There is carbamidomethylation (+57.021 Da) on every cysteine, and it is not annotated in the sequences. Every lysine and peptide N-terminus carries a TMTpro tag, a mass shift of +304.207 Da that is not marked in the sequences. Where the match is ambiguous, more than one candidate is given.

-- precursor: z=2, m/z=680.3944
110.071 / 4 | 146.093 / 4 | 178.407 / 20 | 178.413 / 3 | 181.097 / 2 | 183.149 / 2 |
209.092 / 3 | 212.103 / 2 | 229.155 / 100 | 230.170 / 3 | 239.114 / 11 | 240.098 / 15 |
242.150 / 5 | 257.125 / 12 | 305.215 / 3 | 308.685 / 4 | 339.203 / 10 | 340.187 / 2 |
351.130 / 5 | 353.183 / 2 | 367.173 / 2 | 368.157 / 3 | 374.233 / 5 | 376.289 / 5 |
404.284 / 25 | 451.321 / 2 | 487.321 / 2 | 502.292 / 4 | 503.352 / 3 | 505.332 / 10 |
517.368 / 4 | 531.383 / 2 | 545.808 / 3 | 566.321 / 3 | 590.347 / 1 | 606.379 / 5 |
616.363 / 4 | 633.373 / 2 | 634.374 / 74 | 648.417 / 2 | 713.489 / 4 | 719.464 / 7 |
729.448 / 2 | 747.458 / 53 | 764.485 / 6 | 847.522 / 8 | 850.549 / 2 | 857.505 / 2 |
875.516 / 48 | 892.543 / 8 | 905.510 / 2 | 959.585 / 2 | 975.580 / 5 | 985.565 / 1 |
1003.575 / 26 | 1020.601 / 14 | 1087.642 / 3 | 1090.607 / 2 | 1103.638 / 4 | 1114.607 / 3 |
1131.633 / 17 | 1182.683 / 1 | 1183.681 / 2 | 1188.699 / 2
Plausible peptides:
  VTELQQQPL: 99%
Modifications: only the fixed ones | Monoisotopic mass: 1358.7730 Da | Error: +0.9 ppm | Bonds covered: 7 of 8 | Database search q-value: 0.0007 | Protein match: Leucine-rich repeat-containing protein 59 (LRRC59, Q96AG4) | Species: Homo sapiens | Termini: one end was not made by the enzyme
Labelled peaks:
229.16 → y2 +PL
404.28 → b1 +V
505.33 → b2 +T
634.37 → b3 +E
747.46 → b4 +L
875.52 → b5 +Q
1003.58 → b6 +Q
1131.63 → b7 +Q
339.20 → y3-H2O
340.19 → y3-NH3
487.32 → b2-H2O
616.36 → b3-H2O
729.45 → b4-H2O
857.51 → b5-H2O
985.57 → b6-H2O
1114.61 → b7-NH3
376.29 → a1
606.38 → a3
719.46 → a4
847.52 → a5
975.58 → a6
1103.64 → a7
242.15 → internal-LQ
257.13 → internal-QQ
305.22 → tag ion

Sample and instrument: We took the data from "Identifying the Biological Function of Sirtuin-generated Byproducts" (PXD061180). In terms of species, the sample is from Homo sapiens. Conditions of this sample: strain: HCT116; material: cell lysate; extract: soluble fraction after 48-58 °C heat gradient; multiplexed treatments: water control, O-acetyl-ADP-ribose, ADP-ribose, nicotinamide, NAD, AMP (1 mM each). The protease here was trypsin. How were the spectra acquired? On Orbitrap Fusion Lumos, using HCD.